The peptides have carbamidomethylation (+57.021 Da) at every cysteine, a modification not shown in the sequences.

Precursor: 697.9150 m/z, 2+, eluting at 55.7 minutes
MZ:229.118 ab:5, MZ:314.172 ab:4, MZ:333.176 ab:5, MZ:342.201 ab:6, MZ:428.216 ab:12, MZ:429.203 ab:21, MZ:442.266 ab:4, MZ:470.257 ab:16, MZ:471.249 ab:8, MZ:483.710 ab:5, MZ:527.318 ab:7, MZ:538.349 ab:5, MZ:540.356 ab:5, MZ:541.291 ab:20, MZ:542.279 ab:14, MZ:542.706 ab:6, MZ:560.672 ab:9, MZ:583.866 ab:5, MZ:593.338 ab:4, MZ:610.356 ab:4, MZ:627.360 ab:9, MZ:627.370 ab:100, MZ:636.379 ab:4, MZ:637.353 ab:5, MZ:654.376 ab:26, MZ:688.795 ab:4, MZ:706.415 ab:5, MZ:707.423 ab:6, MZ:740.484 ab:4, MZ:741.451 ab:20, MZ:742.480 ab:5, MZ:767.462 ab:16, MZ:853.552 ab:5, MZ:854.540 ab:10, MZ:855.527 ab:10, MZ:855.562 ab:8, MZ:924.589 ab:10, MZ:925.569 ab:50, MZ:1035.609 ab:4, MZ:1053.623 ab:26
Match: LDLQALIPVVQ[+0.9840]GK [fairly confident, 95%]
Modified residues: deamidation on Q11
Calculated mass: 1393.8181 Da
Share of listed intensity explained: 48%
Cleavages seen: 7 of 12
From protein: Imidazolonepropionase related amidohydrolase (CCNA_02051, A0A0H3C8U8)
Residues: 247-259
Organism: Caulobacter vibrioides
Observed mass: 1393.815 Da
Residues whose order the peaks leave open: L1-D2, P8-V10, Q11-K13
Interpreted peaks:
m/z 925.57: y9
m/z 1053.62: y10
m/z 654.38: b6
m/z 741.45: y7
m/z 541.29: b5
m/z 470.26: b4
m/z 767.46: b7
m/z 428.22: int(DLQA)
m/z 854.54: y8
m/z 527.32: y10²⁺
m/z 342.20: b3
m/z 229.12: b2
m/z 583.87: y11²⁺
m/z 333.18: y3
m/z 637.35: b6-NH3
m/z 442.27: a4
m/z 636.38: b6-H2O

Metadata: The sample is from Caulobacter vibrioides NA1000. Conditions of this sample: strain: NA1000; medium: PYE. The sample was digested using trypsin. Instrument of acquisition: timsTOF Pro.